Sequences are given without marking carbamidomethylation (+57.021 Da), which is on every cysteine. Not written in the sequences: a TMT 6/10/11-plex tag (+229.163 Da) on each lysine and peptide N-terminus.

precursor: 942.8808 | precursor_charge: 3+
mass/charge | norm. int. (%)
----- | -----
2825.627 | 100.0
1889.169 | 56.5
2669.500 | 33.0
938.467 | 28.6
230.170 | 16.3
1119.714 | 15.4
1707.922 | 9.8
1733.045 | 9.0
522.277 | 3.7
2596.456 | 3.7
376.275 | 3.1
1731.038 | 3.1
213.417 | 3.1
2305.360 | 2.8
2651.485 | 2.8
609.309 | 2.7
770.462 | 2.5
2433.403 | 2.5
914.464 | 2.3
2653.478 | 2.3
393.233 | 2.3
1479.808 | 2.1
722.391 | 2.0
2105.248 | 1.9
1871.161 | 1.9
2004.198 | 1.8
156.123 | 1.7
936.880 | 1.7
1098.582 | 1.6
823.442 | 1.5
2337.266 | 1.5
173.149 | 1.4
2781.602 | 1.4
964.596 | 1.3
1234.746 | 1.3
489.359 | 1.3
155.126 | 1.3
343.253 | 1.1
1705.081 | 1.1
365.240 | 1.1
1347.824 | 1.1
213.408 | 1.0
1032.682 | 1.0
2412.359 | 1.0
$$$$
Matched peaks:
cleaved tag 230.170
a1 365.240
y1 376.275
b1 393.233
y2 489.359
b2 522.277
b3 609.309
b4 722.391
internal-PSKLD 770.462
b5 823.442
precursor-H2O^3 936.880
b6 938.467
y5 1032.682
y6 1119.714
y7 1234.746
y8 1347.824
b9 1479.808
y9 1705.081
b11 1707.922
y11-H2O 1871.161
y11 1889.169
y12 2004.198
y13 2105.248
y15 2305.360
Candidates: {"YESLTDPSKLDSGKELK": "very high, 99%"}
Mods: only the fixed ones
Formula: C115[13C]16H216N24[15N]4O39
Theoretical neutral mass: 2825.6198 Da
Bonds covered: 13 of 16
Observed mass: 2825.621 Da
Residues the ladder does not order: P7-S8, G13-E15

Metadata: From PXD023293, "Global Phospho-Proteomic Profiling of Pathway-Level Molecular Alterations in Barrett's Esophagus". Source organism: Homo sapiens. Experimental condition: material: esophageal biopsy; multiplexed: Barrett's esophagus, paired adjacent normal and non-Barrett's control biopsies. Protease used: trypsin. For these measurements the instrument was Q Exactive HF-X. Where isotope peaks gave a fragment's charge, it was converted to its singly charged m/z.